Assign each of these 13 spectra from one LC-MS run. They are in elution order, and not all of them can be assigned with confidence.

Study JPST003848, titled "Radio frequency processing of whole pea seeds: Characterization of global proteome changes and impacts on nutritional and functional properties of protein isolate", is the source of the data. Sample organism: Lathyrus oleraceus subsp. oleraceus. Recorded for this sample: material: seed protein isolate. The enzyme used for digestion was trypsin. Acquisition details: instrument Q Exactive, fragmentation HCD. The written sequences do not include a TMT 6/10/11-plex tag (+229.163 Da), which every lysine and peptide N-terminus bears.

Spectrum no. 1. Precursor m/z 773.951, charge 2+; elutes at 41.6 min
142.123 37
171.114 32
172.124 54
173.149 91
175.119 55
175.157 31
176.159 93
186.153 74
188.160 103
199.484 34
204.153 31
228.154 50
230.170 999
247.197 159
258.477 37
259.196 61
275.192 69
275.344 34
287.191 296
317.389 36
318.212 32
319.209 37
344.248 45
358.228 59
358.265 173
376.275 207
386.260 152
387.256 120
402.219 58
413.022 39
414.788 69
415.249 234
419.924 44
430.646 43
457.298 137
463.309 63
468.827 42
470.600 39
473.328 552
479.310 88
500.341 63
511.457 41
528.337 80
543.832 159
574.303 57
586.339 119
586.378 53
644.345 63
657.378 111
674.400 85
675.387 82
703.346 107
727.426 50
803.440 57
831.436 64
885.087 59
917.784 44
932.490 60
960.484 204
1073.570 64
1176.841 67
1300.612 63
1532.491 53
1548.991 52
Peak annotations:
ion	m/z
whole tag	230.17
a1+	259.20
b1+	287.19
a2+	358.27
y1+	376.28
b2+	386.26
b3+	457.30
y2+	473.33
b4+	586.34
a7+	803.44
b7+	831.44
a8+	932.49
b8+	960.48
b9+	1073.57
Interpretation: GVAEGSTEIPK isolated at M+1
How sure: 99%
Formula: C62[13C]8H118N14[15N]2O22; From protein: CAF17 C-terminal domain-containing protein (KIW84_053308, A0A9D4WSW5); Organism: Pisum sativum; Measured neutral mass: 1545.887 Da (M+1 peak)

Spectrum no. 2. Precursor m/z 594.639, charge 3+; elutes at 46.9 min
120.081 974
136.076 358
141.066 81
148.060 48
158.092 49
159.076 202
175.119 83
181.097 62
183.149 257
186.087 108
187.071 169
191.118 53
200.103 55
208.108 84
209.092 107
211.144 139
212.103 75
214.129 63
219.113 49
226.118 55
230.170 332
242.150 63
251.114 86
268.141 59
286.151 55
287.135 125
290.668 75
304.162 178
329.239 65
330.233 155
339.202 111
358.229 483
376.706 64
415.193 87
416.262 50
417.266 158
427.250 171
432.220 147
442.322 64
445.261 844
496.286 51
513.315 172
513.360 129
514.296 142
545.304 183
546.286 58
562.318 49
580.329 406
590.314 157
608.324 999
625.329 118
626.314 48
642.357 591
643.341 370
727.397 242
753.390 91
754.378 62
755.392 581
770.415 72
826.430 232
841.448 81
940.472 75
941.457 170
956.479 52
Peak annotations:
ion	m/z
immonium F	120.08
immonium Y	136.08
y1+	148.06
int. AN[Deamidated]-CO	159.08
int. PL-CO	183.15
int. AN[Deamidated]	187.07
int. FA-CO	191.12
int. AQ	200.10
int. PL	211.14
int. FA	219.11
int. QP	226.12
whole tag	230.17
int. LQ	242.15
y2-H2O+	286.15
y2-NH3+	287.14
y2+	304.16
a1+	330.23
int. QPL	339.20
b1+	358.23
y6-H2O++	376.71
y3-NH3+	415.19
a2+	417.27
b2-H2O+	427.25
y3+	432.22
b2+	445.26
y4+	545.30
a3+	580.33
b3-H2O+	590.31
b3+	608.32
y5-NH3+	625.33
y5+	642.36
a4+	727.40
y6-NH3+	753.39
b4+	755.39
y6+	770.42
b5+	826.43
y7+	841.45
b6+	941.46
y8+	956.48
Interpretation: QSYFAN[Deamidated]AQPLQRE
How sure: 98%
Formula: C76[13C]4H121N20[15N]O25; Measured neutral mass: 1780.895 Da

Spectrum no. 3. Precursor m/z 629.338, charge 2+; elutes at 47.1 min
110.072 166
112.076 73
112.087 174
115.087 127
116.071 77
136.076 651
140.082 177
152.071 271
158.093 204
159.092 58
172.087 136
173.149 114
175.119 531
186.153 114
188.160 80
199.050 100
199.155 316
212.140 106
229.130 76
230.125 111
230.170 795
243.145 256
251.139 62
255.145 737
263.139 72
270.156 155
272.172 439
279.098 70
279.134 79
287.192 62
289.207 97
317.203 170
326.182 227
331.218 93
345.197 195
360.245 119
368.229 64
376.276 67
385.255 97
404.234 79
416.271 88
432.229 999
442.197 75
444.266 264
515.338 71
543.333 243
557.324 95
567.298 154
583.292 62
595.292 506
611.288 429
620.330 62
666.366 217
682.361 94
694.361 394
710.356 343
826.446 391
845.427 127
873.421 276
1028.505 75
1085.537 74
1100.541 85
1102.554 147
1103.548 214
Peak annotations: none
Interpretation: no reliable match
Measured neutral mass: 1256.661 Da

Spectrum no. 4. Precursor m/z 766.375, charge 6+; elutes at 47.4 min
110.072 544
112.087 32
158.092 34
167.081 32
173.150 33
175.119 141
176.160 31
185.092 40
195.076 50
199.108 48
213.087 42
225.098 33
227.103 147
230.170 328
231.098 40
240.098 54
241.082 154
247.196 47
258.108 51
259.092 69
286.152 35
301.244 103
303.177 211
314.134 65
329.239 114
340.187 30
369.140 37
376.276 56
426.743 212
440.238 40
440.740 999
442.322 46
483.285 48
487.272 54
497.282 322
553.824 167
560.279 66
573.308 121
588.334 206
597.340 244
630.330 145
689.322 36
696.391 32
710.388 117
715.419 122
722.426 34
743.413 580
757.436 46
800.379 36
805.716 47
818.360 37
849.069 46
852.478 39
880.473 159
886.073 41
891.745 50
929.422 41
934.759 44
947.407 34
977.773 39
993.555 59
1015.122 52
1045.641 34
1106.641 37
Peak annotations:
ion	m/z
immonium H	110.07
immonium R-NH3	112.09
y1-NH3+	158.09
int. SP-H2O	167.08
y1+	175.12
int. SP	185.09
int. PE-CO	199.11
int. SH	225.10
int. PE	227.10
whole tag	230.17
int. EE-CO	231.10
int. QE-H2O	240.10
int. EE-H2O	241.08
int. QE	258.11
int. EE	259.09
y2-NH3+	286.15
a1+	301.24
y2+	303.18
int. SPE	314.13
b1+	329.24
int. PEL	340.19
b6++	440.74
b7++	497.28
b8++	553.82
y4+	560.28
b3+	573.31
b9-H2O++	588.33
b9++	597.34
b4+	630.33
y5+	689.32
b11++	710.39
a5+	715.42
b5+	743.41
y17+++	805.72
y6+	818.36
a6+	852.48
b6+	880.47
y19+++	891.75
y20+++	934.76
y7+	947.41
y21+++	977.77
b7+	993.56
b8+	1106.64
Interpretation: VEDGLHIISPELQEEEEQSHSQRKEEEEEEQEQR isolated at M+2
How sure: 95%
Formula: C185[13C]8H306N52[15N]2O75; Measured neutral mass: 4592.206 Da (M+2 peak)

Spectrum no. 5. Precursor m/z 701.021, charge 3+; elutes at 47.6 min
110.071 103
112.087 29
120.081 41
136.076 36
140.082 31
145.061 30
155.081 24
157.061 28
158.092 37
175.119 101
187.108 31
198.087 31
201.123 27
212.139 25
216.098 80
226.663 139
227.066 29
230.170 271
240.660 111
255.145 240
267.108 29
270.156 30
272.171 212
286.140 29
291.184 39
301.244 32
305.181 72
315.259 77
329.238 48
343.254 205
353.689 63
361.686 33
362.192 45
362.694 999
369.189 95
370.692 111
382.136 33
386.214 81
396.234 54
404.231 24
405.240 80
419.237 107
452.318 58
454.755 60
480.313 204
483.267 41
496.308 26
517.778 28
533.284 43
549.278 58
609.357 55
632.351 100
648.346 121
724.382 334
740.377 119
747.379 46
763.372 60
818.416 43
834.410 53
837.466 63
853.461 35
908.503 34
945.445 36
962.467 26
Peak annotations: none
Interpretation: no confident match
Measured neutral mass: 2100.041 Da

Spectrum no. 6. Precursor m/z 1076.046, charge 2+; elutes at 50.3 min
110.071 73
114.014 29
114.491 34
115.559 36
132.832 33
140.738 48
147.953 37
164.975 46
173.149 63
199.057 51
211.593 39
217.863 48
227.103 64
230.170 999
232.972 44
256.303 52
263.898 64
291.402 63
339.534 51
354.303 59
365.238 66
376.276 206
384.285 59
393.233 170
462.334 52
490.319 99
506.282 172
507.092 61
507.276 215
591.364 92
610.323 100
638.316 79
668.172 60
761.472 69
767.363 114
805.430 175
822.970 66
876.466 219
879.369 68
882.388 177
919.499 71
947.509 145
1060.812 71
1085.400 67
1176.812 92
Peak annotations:
ion	m/z
whole tag	230.17
a1+	365.24
y1+	376.28
b1+	393.23
y2+	490.32
b2+	507.28
y3+	591.36
a3+	610.32
b3+	638.32
y5+	761.47
b4+	767.36
b5+	882.39
Interpretation: YNMEN[Deamidated]GGPAPEGITNK
How sure: 90%
Formula: C87[13C]8H149N21[15N]2O31S; Measured neutral mass: 2150.077 Da

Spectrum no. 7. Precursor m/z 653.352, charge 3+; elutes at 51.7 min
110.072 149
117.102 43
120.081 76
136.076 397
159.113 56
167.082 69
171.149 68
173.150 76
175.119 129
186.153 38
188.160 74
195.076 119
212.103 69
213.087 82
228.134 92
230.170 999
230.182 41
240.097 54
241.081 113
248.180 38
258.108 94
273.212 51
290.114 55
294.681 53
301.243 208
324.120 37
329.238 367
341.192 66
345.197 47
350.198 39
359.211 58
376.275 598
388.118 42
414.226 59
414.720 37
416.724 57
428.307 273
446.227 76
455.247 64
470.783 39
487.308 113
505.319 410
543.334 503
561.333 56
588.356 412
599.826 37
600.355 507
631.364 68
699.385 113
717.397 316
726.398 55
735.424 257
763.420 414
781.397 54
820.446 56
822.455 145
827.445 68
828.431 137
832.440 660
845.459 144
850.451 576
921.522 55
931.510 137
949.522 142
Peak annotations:
ion	m/z
immonium Y	136.08
int. VQ	228.13
whole tag	230.17
int. QE-H2O	240.10
int. QE	258.11
a1+	301.24
b1+	329.24
y1+	376.28
b2+	428.31
y5-H2O++	446.23
y2-H2O+	487.31
y2+	505.32
b3+	543.33
y3-CH4SO+	588.36
b4+	600.36
y4-CH4SO+	717.40
a5+	735.42
b5+	763.42
y4+	781.40
a6+	822.46
b6-H2O+	832.44
y5-CH4SO+	845.46
b6+	850.45
a7+	921.52
b7-H2O+	931.51
b7+	949.52
Interpretation: VVDGYSVVQEM[Oxidation]EK isolated at M+1
How sure: 99%
Formula: C80[13C]8H143N17[15N]2O28S; Measured neutral mass: 1957.034 Da (M+1 peak)

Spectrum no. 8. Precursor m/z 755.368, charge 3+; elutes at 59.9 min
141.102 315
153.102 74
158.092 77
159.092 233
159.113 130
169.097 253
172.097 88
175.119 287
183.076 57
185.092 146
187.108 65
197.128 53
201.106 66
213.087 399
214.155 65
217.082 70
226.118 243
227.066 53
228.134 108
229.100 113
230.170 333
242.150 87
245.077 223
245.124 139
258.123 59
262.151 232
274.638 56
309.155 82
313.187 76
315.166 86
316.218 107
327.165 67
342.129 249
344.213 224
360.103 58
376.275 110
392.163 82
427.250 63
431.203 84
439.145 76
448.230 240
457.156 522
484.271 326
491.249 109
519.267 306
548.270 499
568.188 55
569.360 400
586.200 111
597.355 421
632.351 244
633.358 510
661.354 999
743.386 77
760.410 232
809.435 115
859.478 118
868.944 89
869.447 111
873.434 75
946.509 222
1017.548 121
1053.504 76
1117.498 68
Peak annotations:
ion	m/z
y1-NH3+	158.09
immonium W	159.09
int. SV-CO	159.11
int. SV-H2O	169.10
y1+	175.12
int. PD-CO	185.09
int. SV	187.11
int. PD	213.09
int. QL-CO	214.16
int. DE-CO	217.08
int. DE-H2O	227.07
int. VQ	228.13
whole tag	230.17
int. QL	242.15
int. DE	245.08
y2-NH3+	245.12
int. AW	258.12
y2+	262.15
int. QLA	313.19
int. SVQ	315.17
a1+	316.22
int. PDE	342.13
b1+	344.21
int. DED	360.10
b2-CH4SO+	427.25
y3-NH3+	431.20
y3+	448.23
int. PDED	457.16
b3-CH4SO+	484.27
b2+	491.25
y4+	519.27
b3+	548.27
int. PDEDE	586.20
b4-CH4SO+	597.36
y5+	632.35
a4+	633.36
b4+	661.35
y6-NH3+	743.39
y6+	760.41
b6-CH4SO+	809.44
y7+	859.48
b6+	873.43
y8+	946.51
y9+	1017.55
b8-CH4SO+	1053.50
b8+	1117.50
Interpretation: NM[Oxidation]GLPDEDEASVQLAWSR isolated at M+1
How sure: 99%
Formula: C93[13C]4H152N25[15N]O34S; From protein: Dienelactone hydrolase domain-containing protein (KIW84_075466, A0A9D4VWR4); Organism: Pisum sativum; Measured neutral mass: 2263.082 Da (M+1 peak)

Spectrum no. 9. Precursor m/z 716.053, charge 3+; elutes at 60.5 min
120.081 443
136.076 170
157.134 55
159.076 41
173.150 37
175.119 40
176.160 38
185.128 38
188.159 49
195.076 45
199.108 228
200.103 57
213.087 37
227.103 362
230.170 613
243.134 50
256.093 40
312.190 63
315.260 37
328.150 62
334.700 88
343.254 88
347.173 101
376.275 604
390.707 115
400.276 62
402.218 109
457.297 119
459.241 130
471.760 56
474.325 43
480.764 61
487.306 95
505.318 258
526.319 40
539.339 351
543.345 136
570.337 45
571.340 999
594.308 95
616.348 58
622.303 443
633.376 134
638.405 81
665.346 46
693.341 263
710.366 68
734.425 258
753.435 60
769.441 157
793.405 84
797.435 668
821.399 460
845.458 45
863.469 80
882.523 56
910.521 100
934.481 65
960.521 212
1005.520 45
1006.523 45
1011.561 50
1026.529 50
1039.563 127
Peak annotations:
ion	m/z
immonium F	120.08
int. PE-CO	199.11
int. PE	227.10
whole tag	230.17
int. EI	243.13
a1+	315.26
int. PET	328.15
b1+	343.25
y1+	376.28
b2+	400.28
b3+	457.30
y6-H2O++	471.76
y6++	480.76
y2-H2O+	487.31
y2+	505.32
a4+	543.35
b4+	571.34
y3-NH3+	616.35
y3+	633.38
y4+	734.43
a6+	769.44
b6+	797.44
y5-H2O+	845.46
y5+	863.47
a7+	882.52
b7+	910.52
y6+	960.52
a8+	1011.56
b8+	1039.56
Interpretation: LGGNPEIEFPETQEK
How sure: 99%
Formula: C90[13C]8H154N20[15N]2O31; From protein: Cupin type-1 domain-containing protein (KIW84_061704, A0A9D4W4Y0); Organism: Pisum sativum; Measured neutral mass: 2145.137 Da; Peptide ends: one end was not made by the enzyme

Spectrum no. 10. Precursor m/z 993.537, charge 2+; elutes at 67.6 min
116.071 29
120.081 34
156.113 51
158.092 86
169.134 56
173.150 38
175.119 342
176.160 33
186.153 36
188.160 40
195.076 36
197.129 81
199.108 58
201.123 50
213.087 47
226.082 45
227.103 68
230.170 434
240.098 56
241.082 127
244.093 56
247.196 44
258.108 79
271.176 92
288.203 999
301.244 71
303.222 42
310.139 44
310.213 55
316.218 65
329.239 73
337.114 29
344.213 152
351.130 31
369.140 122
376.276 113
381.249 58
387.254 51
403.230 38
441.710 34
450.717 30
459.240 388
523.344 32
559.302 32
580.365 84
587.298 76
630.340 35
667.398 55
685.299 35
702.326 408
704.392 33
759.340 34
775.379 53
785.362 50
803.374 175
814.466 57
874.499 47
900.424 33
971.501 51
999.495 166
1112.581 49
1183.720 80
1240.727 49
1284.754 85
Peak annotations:
ion	m/z
y1-NH3+	158.09
int. PV-CO	169.13
y1+	175.12
int. PV	197.13
int. TP	199.11
int. SL	201.12
whole tag	230.17
int. DQ	244.09
y2-NH3+	271.18
y2+	288.20
int. PVI	310.21
a1+	316.22
b1+	344.21
int. PVIA	381.25
y3+	403.23
b2+	459.24
a3+	559.30
b3+	587.30
b4-NH3+	685.30
b4+	702.33
y6+	704.39
a5+	775.38
b5-H2O+	785.36
b5+	803.37
y8+	874.50
b6+	900.42
a7+	971.50
b7+	999.50
b8+	1112.58
y12+	1284.75
Interpretation: NDQDTPVIAVSLTDIR
How sure: 99%
Formula: C82[13C]4H145N22[15N]O30; Measured neutral mass: 1985.059 Da; Peptide ends: one end was not made by the enzyme

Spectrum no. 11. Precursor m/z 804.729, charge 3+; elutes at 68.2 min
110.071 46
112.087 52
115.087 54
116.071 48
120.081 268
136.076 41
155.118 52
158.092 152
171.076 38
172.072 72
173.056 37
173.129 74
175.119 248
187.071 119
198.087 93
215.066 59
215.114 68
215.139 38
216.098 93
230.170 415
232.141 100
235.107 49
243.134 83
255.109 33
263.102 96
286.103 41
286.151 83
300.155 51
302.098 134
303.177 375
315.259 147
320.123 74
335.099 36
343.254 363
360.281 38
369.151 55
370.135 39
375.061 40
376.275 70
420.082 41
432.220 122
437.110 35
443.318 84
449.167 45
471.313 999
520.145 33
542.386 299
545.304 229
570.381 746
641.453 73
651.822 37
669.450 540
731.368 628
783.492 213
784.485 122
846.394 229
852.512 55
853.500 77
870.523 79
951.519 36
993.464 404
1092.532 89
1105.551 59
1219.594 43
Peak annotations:
ion	m/z
immonium R-NH3	112.09
immonium F	120.08
y1-NH3+	158.09
int. NG	172.07
int. DG	173.06
y1+	175.12
int. GE	187.07
int. NT-H2O	198.09
y2-NH3+	215.11
int. EL-CO	215.14
int. NT	216.10
whole tag	230.17
y2+	232.14
int. FD-CO	235.11
int. EL	243.13
int. FD	263.10
y3-NH3+	286.15
int. GEL	300.16
int. DGE	302.10
y3+	303.18
a1+	315.26
int. FDG	320.12
b1+	343.25
y4+	432.22
int. NC[Trioxidation]NG	437.11
a2+	443.32
int. FDGE	449.17
b2+	471.31
a3+	542.39
y5+	545.30
b3+	570.38
a4+	641.45
b4+	669.45
y7+	731.37
b5+	783.49
y8+	846.39
y9+	993.46
y10+	1092.53
b8+	1105.55
b9+	1219.59
Interpretation: LQVVNC[Trioxidation]NGNTVFDGELEAGR
How sure: 85%
Formula: C97[13C]4H163N28[15N]O37S; Measured neutral mass: 2411.165 Da

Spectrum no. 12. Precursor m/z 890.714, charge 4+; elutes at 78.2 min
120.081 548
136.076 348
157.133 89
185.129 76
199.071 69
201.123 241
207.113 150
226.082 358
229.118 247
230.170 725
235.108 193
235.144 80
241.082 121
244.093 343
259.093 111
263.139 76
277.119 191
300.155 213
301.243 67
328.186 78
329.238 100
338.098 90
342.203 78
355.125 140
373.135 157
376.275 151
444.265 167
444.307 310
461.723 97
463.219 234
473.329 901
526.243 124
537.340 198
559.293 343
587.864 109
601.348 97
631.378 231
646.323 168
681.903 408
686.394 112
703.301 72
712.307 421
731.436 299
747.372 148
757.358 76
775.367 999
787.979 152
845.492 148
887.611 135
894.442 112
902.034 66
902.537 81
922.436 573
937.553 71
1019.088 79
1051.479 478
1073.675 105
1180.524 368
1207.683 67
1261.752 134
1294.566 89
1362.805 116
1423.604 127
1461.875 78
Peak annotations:
ion	m/z
immonium F	120.08
immonium Y	136.08
int. AI-CO	157.13
int. AI	185.13
int. VT	201.12
int. YA-CO	207.11
int. EN-H2O	226.08
int. EV	229.12
whole tag	230.17
int. YA	235.11
int. VY-CO	235.14
int. EE-H2O	241.08
int. EN	244.09
int. EE	259.09
int. VY	263.14
int. EF	277.12
int. AID	300.16
a1+	301.24
int. DIV	328.19
b1+	329.24
int. IDI	342.20
int. EEN-H2O	355.13
int. EEN	373.14
y1+	376.28
b2+	444.27
y4++	444.31
int. EVYA	463.22
y2+	473.33
y6++	537.34
b3+	559.29
y7++	587.86
int. GEGK	601.35
y8++	631.38
b4+	646.32
y9++	681.90
y10++	731.44
a5+	747.37
b5-H2O+	757.36
b5+	775.37
y11++	787.98
y12++	845.49
y4+	887.61
a6+	894.44
y13++	902.03
y13++ isotope	902.54
b6+	922.44
y14++	937.55
y15++	1019.09
b7+	1051.48
y6+	1073.68
b8+	1180.52
y8+	1261.75
b9+	1294.57
y9+	1362.81
b10+	1423.60
y10+	1461.88
Interpretation: VDDSEFEENEVYAIDIVTSTGEGKPK isolated at M+1
How sure: 99%
Formula: C148[13C]12H251N32[15N]3O55; From protein: ERBB-3 BINDING PROTEIN 1 (KIW84_034129, A0A9D5B4S1); Organism: Pisum sativum; Measured neutral mass: 3558.827 Da (M+1 peak)

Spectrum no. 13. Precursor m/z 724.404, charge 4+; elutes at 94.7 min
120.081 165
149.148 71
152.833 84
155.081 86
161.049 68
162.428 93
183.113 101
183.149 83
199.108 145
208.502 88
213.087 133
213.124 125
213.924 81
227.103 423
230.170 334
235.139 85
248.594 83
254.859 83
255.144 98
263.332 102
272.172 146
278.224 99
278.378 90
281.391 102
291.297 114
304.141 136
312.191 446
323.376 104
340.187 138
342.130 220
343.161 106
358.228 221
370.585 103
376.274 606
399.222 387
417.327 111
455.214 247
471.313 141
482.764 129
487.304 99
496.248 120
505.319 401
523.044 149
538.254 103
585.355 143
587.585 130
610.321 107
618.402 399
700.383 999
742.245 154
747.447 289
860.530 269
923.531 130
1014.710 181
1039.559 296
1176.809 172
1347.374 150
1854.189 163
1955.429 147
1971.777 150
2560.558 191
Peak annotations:
ion	m/z
whole tag	230.17
int. PLE	340.19
int. DPE	342.13
int. LND	343.16
b1+	358.23
y1+	376.27
int. DPLE	455.21
b2+	471.31
y2-H2O+	487.30
y2+	505.32
b3+	585.36
y3+	618.40
b4+	700.38
y4+	747.45
y5+	860.53
b7+	1039.56
Interpretation: QLNDPLEVVDPEIDNIIELEK isolated at M+1
How sure: 98%
Formula: C123[13C]8H215N27[15N]2O43; From protein: Serine hydroxymethyltransferase (KIW84_022037, A0A9D4YA55); Organism: Pisum sativum; Measured neutral mass: 2893.587 Da (M+1 peak)